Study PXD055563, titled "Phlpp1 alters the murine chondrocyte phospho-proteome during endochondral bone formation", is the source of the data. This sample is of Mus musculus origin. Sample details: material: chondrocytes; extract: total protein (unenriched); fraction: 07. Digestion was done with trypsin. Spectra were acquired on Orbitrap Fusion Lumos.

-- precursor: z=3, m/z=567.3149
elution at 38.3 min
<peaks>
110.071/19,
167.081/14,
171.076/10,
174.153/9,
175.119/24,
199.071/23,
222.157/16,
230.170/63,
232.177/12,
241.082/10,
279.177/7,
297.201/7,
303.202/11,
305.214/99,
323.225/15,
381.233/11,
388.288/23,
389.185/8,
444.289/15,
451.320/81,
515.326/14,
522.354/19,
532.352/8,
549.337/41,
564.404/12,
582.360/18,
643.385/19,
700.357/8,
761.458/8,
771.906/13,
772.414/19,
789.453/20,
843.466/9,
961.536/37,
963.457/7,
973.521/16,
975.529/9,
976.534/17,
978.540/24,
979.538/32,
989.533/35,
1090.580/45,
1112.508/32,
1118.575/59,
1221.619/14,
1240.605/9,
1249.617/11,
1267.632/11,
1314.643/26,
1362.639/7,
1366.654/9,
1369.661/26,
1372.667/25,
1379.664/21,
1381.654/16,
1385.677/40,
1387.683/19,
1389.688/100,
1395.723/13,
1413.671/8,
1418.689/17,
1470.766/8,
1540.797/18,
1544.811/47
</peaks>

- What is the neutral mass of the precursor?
  Subtract 1.00728 from the m/z and multiply the result by 3: 1698.923 Da.

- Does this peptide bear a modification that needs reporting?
  Yes. Mods: a TMTpro tag on the N-terminus and a TMTpro tag on K9.

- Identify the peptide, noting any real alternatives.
  * (tmtpro)-RAQEAEEMK(tmtpro): 99%

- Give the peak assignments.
  cleaved tag: 305.214
y1: 451.320
b2-17: 515.326
b2: 532.352
y2: 582.360
b3-17: 643.385
a4: 761.458
b4: 789.453
b5-17: 843.466
a6: 961.536
b6: 989.533
a7: 1090.580
b7: 1118.575
y8-18: 1221.619
b8: 1249.617

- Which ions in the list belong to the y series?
  y1 and y2.